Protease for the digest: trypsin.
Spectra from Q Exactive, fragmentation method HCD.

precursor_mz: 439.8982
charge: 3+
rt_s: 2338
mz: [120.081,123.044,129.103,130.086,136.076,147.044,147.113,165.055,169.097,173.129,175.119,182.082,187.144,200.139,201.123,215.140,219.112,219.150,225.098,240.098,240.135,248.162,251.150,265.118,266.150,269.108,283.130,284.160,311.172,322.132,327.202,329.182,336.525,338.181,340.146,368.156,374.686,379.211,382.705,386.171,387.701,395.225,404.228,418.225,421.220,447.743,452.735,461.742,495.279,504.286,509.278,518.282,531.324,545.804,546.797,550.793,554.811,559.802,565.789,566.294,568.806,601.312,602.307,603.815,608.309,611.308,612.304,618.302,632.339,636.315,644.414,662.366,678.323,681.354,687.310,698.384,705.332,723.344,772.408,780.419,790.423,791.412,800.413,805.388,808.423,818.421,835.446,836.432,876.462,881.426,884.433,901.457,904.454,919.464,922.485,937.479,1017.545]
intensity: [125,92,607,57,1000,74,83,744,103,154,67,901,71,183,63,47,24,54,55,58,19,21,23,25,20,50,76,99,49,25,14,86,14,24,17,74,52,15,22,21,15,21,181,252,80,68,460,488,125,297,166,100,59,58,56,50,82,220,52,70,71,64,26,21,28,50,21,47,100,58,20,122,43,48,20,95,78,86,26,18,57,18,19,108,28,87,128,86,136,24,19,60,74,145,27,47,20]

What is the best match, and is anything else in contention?
AKEQQLHSLTY - 0.99

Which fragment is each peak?
182.082 [y1]; 283.130 [y2]; 200.139 [b2]; 329.182 [b3]; 698.384 [b6]; 835.446 [b7]; 418.225 [b7++]; 461.742 [b8++]; 518.282 [b9++]; 568.806 [b10++]; 265.118 [y2-H2O]; 311.172 [b3-H2O]; 681.354 [b6-NH3]; 818.421 [b7-NH3]; 452.735 [b8-H2O++]; 1017.545 [b9-H2O]; 509.278 [b9-H2O++]; 559.802 [b10-H2O++]; 173.129 [int(SL-CO)]; 187.144 [int(LT-CO)]; 201.123 [int(SL)]; 215.140 [int(LT)]; 225.098 [int(HS)]; 251.150 [int(LH)]; 338.181 [int(LHS)]; 368.156 [int(EQQ-H2O)]; 379.211 [int(QLH)]; 386.171 [int(EQQ)]; 136.076 [imm Y]

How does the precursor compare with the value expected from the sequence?
The mass error is +0.2 ppm, as the calculated m/z is 439.8981.

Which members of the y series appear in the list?
y1 and y2.

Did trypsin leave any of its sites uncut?
No cut occurred after K2, so the count is 1.